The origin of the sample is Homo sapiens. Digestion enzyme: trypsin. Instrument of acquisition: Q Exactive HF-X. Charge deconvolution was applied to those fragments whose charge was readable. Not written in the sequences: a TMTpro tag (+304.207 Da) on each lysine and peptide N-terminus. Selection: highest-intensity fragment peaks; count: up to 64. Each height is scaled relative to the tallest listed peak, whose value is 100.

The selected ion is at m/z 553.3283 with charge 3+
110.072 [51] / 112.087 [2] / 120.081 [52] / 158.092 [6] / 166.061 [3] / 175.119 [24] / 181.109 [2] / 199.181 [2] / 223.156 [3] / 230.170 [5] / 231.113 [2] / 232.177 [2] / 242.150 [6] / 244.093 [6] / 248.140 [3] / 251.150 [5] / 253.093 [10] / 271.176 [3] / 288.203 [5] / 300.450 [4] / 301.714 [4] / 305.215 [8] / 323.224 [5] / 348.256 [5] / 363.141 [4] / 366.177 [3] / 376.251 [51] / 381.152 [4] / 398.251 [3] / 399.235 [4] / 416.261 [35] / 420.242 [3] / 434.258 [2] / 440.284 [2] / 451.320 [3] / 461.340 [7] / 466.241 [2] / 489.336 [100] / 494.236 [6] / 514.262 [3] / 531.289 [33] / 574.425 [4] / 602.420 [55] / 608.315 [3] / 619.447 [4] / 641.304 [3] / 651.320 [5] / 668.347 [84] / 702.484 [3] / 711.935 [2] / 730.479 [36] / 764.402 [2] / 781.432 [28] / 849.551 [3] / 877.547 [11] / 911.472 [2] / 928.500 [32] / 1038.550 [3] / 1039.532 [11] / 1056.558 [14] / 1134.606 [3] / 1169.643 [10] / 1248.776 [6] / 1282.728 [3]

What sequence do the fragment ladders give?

The neutral mass of the precursor (m/z 553.3283, 3+) is 1656.963 Da.

y fragments, read from the C-terminus, starting with one water and one proton (19.018):
y1 175.119: +156.101 = R
y2 288.203: +113.084 = L/I
y3 416.261: +128.058 = Q
y4 531.289: +115.028 = D
y5 668.347: +137.058 = H
y6 781.432: +113.085 = L/I
y7 928.500: +147.068 = F
y8 1056.558: +128.058 = Q
y9 1169.643: +113.085 = L/I
y10 1282.728: +113.085 = L/I
Remainder from the last y ion to MH+: 375.24 = A with the terminal +304.21

Reading the b ions from the N-terminus, with a proton (1.007) as the start:
b1 376.251: +375.244 = A with the terminal +304.21
b2 489.336: +113.085 = L/I
b3 602.420: +113.084 = L/I
b4 730.479: +128.059 = Q
b5 877.547: +147.068 = F

With a calculated mass of 1656.964 Da, AIIQFLHDQLR is the matched peptide. The masses do not tell L from I, so that choice is not read from the ladders.

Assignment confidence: firm
Labelled peaks: 489.34 (b2), 668.35 (y5), 602.42 (b3), 120.08 (F immonium), 110.07 (H immonium), 376.25 (b1), 730.48 (b4), 416.26 (y3), 531.29 (y4), 928.50 (y7), 781.43 (y6), 175.12 (y1), 1056.56 (y8), 1039.53 (y8-NH3), 877.55 (b5), 253.09 (internal HD), 1169.64 (y9), 305.22 (tag ion), 461.34 (a2), 242.15 (internal IQ), 244.09 (internal DQ), 158.09 (y1-NH3), 494.24 (internal LHDQ), 651.32 (y5-NH3), 348.26 (a1), 251.15 (internal LH), 288.20 (y2), 381.15 (internal HDQ), 574.43 (a3), 399.24 (y3-NH3), 271.18 (y2-NH3), 702.48 (a4), 1282.73 (y10), 1038.55 (y8-H2O), 398.25 (y3-H2O), 514.26 (y4-NH3), 849.55 (a5), 366.18 (internal LHD), 223.16 (internal LH-CO), 112.09 (R-NH3 immonium), 764.40 (y6-NH3), 911.47 (y7-NH3)